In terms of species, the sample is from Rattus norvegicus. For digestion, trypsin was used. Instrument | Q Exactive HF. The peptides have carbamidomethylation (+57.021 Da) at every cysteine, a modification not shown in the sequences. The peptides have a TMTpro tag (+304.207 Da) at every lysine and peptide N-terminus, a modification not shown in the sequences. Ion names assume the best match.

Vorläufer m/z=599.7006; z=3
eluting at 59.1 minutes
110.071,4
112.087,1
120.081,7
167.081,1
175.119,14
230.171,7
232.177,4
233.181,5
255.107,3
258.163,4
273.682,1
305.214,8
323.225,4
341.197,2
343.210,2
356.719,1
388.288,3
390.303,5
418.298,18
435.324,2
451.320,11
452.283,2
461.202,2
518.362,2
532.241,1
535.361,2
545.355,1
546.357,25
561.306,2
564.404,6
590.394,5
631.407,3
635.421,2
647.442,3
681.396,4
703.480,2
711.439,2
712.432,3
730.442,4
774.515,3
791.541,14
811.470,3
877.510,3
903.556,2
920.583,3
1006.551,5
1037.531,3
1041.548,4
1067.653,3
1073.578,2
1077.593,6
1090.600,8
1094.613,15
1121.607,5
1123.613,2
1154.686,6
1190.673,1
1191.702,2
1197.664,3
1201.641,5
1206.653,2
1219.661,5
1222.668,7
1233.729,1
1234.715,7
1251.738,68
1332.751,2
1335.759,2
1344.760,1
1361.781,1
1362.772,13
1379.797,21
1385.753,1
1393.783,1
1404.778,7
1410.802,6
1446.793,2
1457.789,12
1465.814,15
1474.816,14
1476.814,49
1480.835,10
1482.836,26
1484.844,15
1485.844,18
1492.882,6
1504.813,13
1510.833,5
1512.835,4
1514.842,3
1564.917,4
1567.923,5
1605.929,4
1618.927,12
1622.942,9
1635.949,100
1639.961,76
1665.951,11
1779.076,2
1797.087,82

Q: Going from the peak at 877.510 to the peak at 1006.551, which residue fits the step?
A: That is a gap of 129.041, so it matches glutamate (E) (residue mass 129.043).

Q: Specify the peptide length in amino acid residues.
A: It contains 10 residues.

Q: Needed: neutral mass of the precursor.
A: 1796.080 Da, from (m/z − 1.00728) × 3.

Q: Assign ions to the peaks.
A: 175.119 -> y1, 791.541 -> y4, 920.583 -> y5, 1067.653 -> y6, 1154.686 -> y7, 1251.738 -> y8, 1379.797 -> y9, 418.298 -> b1, 546.357 -> b2, 730.442 -> b4, 877.510 -> b5, 1006.551 -> b6, 1077.593 -> b7, 1190.673 -> b8, 590.394 -> y2-NH3, 703.480 -> y3-NH3, 774.515 -> y4-NH3, 903.556 -> y5-NH3, 452.283 -> y5-NH3 2+, 1233.729 -> y8-H2O, 1234.715 -> y8-NH3, 1361.781 -> y9-H2O, 1362.772 -> y9-NH3, 681.396 -> y9-H2O 2+, 712.432 -> b4-H2O, 390.303 -> a1, 518.362 -> a2, 1797.087 -> precursor, 461.202 -> int PSFE, 532.241 -> int PSFEA, 112.087 -> immonium R-NH3, 120.081 -> immonium F, 305.214 -> whole tag

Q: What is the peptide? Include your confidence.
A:
1. LQPSFEALKR (near certain)

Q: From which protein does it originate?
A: Microtubule-actin cross-linking factor 1 (Macf1, D3ZHV2), residues 3986 to 3995.